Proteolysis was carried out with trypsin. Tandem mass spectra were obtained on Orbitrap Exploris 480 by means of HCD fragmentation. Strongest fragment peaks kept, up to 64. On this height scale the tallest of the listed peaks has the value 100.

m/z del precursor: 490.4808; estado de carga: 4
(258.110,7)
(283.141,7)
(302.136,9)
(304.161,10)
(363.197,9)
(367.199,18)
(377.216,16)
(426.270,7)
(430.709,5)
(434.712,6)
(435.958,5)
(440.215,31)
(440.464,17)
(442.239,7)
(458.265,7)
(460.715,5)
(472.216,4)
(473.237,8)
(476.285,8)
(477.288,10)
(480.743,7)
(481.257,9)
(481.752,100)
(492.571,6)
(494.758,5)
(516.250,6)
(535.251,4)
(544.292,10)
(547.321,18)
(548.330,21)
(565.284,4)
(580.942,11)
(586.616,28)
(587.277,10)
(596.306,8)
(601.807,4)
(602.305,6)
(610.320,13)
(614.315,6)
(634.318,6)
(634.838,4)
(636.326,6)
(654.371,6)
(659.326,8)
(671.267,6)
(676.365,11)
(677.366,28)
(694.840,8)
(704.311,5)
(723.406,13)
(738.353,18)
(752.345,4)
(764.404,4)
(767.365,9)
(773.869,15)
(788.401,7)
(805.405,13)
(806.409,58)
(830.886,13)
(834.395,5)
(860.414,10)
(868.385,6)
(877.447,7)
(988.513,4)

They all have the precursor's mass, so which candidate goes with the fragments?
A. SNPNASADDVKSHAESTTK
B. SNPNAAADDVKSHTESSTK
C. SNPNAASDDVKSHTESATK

A (SNPNASADDVKSHAESTTK).

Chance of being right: 0.99
Fragment ions: 283.141 is y5++; 363.197 is y10+++; 430.709 is y8++; 440.215 is y17++++; 440.464 is y17++++ isotope; 492.571 is y14+++; 494.758 is y9++; 516.250 is y15+++; 544.292 is y10++; 565.284 is y5; 586.616 is y17+++; 601.807 is y11++; 602.305 is y11++ isotope; 636.326 is y6; 659.326 is y12++; 694.840 is y13++; 738.353 is y14++; 773.869 is y15++; 830.886 is y16++; 860.414 is y8; 988.513 is y9
Apparently also in the isolation window: TAEEAVTTR [z=2] - 302.136 is b3; 377.216 is y3; 476.285 is y4; 547.321 is y5; 676.365 is y6; 805.405 is y7